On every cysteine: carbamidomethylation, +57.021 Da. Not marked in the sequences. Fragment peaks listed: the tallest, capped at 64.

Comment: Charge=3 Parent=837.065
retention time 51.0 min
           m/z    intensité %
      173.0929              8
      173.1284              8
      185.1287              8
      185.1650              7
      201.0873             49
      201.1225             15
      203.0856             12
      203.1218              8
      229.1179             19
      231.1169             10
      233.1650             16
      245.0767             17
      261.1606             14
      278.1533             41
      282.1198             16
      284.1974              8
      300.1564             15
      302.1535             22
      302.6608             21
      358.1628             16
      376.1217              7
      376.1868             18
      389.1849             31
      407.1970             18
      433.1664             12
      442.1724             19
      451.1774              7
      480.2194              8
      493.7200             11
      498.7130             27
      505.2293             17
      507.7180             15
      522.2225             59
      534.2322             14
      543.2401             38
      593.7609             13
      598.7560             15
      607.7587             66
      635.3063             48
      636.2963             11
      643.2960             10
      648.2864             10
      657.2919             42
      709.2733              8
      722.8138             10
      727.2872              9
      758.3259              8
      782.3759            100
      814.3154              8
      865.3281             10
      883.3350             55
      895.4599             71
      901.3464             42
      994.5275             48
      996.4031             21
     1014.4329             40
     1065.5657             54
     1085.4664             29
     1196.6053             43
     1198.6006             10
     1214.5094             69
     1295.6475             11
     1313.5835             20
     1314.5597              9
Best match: SGHPTSCSSIAEVMAVLFLDEMK
Estimated probability: 0.99
Formula: C107H173N27O36S3
Share of listed intensity explained: 90%
Bonds covered: 17 of 22
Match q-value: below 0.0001
Fragment annotation: [(173.09, "int. AE-CO"), (173.13, "int. SI-CO"), (185.13, "int. IA"), (201.09, "int. AE"), (201.12, "int. SI"), (203.09, "int. MA"), (203.12, "int. VM-CO"), (229.12, "int. EV"), (231.12, "int. VM"), (233.17, "int. LF-CO"), (245.08, "int. DE"), (261.16, "int. LF"), (278.15, "y2"), (282.12, "b3"), (284.20, "int. AVL"), (300.16, "int. AEV"), (302.15, "int. VMA"), (358.16, "int. LDE"), (376.19, "int. FLD"), (389.18, "y3-H2O"), (407.20, "y3"), (442.17, "b9-H2O++"), (451.18, "b9++"), (480.22, "b5"), (498.71, "b10-H2O++"), (505.23, "int. FLDE"), (507.72, "b10++"), (522.22, "y4"), (534.23, "b11-H2O++"), (543.24, "b11++"), (598.76, "b12-H2O++"), (607.76, "b12++"), (635.31, "y5"), (648.29, "b13-H2O++"), (657.29, "b13++"), (709.27, "b7-H2O"), (722.81, "b14++"), (727.29, "b7"), (758.33, "b15++"), (782.38, "y6"), (814.32, "b8"), (883.34, "b9-H2O"), (895.46, "y7"), (901.35, "b9"), (994.53, "y8"), (1014.43, "b10"), (1065.57, "y9"), (1085.47, "b11"), (1196.61, "y10"), (1214.51, "b12"), (1313.58, "b13")]

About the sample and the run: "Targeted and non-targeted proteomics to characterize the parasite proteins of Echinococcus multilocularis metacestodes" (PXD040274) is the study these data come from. The sample comes from Echinococcus multilocularis. Conditions of this sample: material: metacestode vesicle tissue; method: nanoLC C18, Q Exactive, data-dependent label-free. The proteins were cleaved with trypsin. Frag. method: HCD.